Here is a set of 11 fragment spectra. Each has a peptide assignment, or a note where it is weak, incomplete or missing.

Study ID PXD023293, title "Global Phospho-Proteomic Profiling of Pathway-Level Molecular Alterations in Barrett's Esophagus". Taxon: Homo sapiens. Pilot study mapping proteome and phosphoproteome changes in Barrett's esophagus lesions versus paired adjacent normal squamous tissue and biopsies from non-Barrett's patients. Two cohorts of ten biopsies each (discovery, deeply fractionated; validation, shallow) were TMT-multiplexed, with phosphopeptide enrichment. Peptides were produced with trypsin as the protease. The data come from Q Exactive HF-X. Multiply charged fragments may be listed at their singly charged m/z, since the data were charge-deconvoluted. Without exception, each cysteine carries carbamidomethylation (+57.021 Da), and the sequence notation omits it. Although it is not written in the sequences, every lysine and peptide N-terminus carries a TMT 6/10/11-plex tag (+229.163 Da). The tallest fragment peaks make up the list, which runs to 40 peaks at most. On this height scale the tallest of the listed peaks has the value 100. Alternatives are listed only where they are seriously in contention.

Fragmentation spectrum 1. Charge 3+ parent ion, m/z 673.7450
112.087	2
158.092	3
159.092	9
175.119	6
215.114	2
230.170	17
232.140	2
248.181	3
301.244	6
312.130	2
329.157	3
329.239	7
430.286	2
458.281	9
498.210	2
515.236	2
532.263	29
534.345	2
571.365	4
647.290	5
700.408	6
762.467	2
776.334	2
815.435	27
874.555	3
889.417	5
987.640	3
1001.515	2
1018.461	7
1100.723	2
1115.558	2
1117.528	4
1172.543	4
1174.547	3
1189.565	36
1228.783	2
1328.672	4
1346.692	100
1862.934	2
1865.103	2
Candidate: KWTLLQEQGTK, probability 75%
Matched peaks: 159.092 is W immonium, 230.170 is tag ion, 534.345 is y3, 874.555 is b3, 987.640 is b4, 1100.723 is b5, 1228.783 is b6

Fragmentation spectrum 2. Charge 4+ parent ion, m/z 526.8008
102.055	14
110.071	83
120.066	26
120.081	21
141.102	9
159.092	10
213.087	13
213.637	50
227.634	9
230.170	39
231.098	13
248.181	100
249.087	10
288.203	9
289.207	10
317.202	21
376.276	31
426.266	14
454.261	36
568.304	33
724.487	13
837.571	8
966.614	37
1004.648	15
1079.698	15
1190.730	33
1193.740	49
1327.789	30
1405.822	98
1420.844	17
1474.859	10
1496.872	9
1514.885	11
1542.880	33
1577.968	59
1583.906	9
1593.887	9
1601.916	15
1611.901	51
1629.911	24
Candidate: KHLEINPDHSIIET, probability 99%
Modifications: only the fixed ones | Molecular formula: C88[13C]8H156N22[15N]2O28 | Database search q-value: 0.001
Matched peaks: 102.055 is y1-18, 110.071 is H immonium, 120.066 is y1, 213.087 is internal-PD, 230.170 is tag ion, 231.098 is y2-18, 724.487 is b2, 837.571 is b3, 966.614 is b4, 1079.698 is b5, 1193.740 is b6, 1405.822 is b8, 1514.885 is a9, 1542.880 is b9, 1601.916 is a10, 1611.901 is b10-18, 1629.911 is b10

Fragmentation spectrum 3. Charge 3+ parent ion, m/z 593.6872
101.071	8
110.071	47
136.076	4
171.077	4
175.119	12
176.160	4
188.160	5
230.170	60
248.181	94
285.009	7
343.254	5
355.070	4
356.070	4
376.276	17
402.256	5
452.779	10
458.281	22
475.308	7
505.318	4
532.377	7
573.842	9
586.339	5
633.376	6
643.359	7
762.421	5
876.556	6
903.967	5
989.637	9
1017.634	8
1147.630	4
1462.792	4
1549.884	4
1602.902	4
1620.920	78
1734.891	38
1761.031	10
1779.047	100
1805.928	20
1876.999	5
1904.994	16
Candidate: SKETIEQEK, probability 90%
Modifications: only the fixed ones | Molecular formula: C69[13C]12H138N15[15N]3O25 | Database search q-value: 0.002
Matched peaks: 101.071 is Q immonium, 230.170 is tag ion, 376.276 is y1, 402.256 is b3^2, 452.779 is b4^2, 505.318 is y2, 573.842 is b6^2, 633.376 is y3, 762.421 is y4, 989.637 is a5, 1017.634 is b5, 1779.047 is parent

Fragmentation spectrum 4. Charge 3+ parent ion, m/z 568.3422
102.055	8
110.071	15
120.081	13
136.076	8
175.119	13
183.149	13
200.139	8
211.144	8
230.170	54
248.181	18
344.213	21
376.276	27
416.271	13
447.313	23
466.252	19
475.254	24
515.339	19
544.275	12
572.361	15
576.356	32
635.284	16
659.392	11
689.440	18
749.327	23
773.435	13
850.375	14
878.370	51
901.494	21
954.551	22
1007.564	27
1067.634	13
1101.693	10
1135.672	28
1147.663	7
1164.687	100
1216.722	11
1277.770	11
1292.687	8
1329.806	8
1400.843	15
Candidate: SVVGSNQLIEAK, probability 99%
Modifications: only the fixed ones | Molecular formula: C69[13C]8H133N17[15N]2O23 | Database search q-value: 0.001
Matched peaks: 102.055 is E immonium, 230.170 is tag ion, 376.276 is y1, 416.271 is b2, 447.313 is y2, 515.339 is b3, 572.361 is b4, 576.356 is y3, 659.392 is b5, 689.440 is y4, 773.435 is b6, 901.494 is b7

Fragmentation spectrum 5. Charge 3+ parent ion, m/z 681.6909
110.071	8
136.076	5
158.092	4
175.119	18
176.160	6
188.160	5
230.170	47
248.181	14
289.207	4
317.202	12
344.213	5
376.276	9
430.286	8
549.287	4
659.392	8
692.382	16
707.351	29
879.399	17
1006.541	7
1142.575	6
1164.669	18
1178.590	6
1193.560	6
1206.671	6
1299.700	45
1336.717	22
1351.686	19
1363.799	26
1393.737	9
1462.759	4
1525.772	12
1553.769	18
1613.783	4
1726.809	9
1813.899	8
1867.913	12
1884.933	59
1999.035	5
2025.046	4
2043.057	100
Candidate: SLFDKDGDGCITTR, probability 99%
Modifications: only the fixed ones | Molecular formula: C81[13C]8H145N21[15N]2O29S | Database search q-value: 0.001
Matched peaks: 158.092 is y1-17, 175.119 is y1, 230.170 is tag ion, 289.207 is a1, 317.202 is b1, 430.286 is b2, 692.382 is b4, 707.351 is y6, 879.399 is y8, 1164.669 is b6, 1336.717 is b8, 1351.686 is y10, 1393.737 is b9, 1525.772 is a10, 1553.769 is b10, 1613.783 is y12, 2043.057 is parent

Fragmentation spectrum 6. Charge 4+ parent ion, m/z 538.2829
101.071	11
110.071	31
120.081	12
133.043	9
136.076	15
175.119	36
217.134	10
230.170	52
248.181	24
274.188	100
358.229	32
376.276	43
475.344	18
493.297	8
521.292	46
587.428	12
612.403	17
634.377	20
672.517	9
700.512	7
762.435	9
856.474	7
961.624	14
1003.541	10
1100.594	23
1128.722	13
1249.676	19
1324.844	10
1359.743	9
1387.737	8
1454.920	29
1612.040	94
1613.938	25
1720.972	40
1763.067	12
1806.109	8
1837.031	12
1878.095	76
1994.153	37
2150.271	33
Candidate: QYLQQCPFEDHVK, probability 99%
Modifications: only the fixed ones | Molecular formula: C91[13C]8H150N22[15N]2O27S | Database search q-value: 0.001
Matched peaks: 101.071 is Q immonium, 110.071 is H immonium, 120.081 is F immonium, 133.043 is C(cam) immonium, 136.076 is Y immonium, 230.170 is tag ion, 358.229 is b1, 376.276 is y1, 475.344 is y2, 493.297 is a2, 521.292 is b2, 612.403 is y3, 634.377 is b3, 762.435 is b4, 856.474 is y5, 1003.541 is y6, 1100.594 is y7

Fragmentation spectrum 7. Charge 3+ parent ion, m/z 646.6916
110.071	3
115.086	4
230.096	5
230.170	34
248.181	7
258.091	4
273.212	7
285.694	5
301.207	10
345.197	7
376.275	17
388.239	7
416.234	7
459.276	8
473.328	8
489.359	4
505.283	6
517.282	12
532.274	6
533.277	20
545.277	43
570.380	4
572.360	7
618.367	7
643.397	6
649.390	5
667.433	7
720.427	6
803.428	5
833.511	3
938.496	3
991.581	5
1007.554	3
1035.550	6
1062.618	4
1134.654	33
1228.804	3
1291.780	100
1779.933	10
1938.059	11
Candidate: DGKWEVEEMK, probability 40%
Matched peaks: 230.170 is tag ion, 345.197 is b1, 376.275 is y1, 1938.059 is parent

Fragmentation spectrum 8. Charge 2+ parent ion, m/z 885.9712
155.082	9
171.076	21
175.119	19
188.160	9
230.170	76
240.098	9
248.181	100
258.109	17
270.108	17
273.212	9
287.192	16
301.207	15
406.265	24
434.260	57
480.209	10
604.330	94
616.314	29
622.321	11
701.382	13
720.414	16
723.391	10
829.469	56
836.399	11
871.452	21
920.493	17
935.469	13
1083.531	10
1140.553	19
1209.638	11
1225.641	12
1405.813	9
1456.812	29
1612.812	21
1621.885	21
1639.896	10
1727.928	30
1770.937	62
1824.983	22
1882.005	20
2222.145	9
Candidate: AAEDYGVIKTDM, probability 90%
Modifications: only the fixed ones | Molecular formula: C72[13C]8H129N15[15N]2O25S | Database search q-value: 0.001
Matched peaks: 230.170 is tag ion, 273.212 is a1, 301.207 is b1, 616.314 is b4, 723.391 is y4, 836.399 is b6, 935.469 is b7, 1405.813 is b9, 1621.885 is b11, 1770.937 is parent

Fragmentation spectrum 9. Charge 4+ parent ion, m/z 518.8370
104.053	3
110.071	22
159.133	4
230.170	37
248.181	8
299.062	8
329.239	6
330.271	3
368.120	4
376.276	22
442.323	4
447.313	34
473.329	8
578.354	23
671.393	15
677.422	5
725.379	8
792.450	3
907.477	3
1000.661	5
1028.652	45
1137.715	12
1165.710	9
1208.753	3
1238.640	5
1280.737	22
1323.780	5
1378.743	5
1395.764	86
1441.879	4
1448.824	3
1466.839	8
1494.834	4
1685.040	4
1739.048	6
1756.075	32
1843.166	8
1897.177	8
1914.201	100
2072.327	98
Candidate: GNEIKLEKPK, probability 40%
Matched peaks: 230.170 is tag ion, 376.276 is y1, 473.329 is y2, 2072.327 is parent

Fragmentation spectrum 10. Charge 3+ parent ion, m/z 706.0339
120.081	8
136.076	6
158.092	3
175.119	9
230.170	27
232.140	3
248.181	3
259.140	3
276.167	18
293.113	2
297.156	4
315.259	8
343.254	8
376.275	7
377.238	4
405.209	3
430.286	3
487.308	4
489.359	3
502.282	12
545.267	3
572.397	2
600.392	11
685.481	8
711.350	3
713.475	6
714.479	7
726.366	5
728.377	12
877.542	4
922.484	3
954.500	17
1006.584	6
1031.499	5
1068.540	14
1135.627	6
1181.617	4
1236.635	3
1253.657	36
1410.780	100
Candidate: ASNPEFSSIPAQISPEGR, probability 90%
Modifications: only the fixed ones | Molecular formula: C89[13C]4H147N24[15N]O31 | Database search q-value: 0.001
Matched peaks: 120.081 is F immonium, 158.092 is y1-17, 175.119 is y1, 230.170 is tag ion, 232.140 is y2, 502.282 is b3, 545.267 is y5, 711.350 is b5-17, 728.377 is b5, 954.500 is y9, 1031.499 is b8-18

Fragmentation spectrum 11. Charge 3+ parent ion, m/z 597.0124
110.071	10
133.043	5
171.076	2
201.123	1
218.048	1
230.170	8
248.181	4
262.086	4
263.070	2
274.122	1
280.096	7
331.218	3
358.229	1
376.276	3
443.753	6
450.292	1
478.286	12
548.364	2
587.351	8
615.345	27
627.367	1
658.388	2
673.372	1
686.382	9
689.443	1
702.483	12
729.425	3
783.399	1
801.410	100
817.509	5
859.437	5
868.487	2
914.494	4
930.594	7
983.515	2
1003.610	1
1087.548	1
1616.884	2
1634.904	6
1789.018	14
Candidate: QSVEADIN(+0.98)GLRK, probability 90%
Modifications: deamidation on N8 | Molecular formula: C71[13C]8H135N19[15N]2O25 | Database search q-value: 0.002
Matched peaks: 230.170 is tag ion, 358.229 is b1, 376.276 is y1, 673.372 is b4, 702.483 is y4, 817.509 is y5, 859.437 is b6, 930.594 is y6, 1087.548 is b8, 1789.018 is parent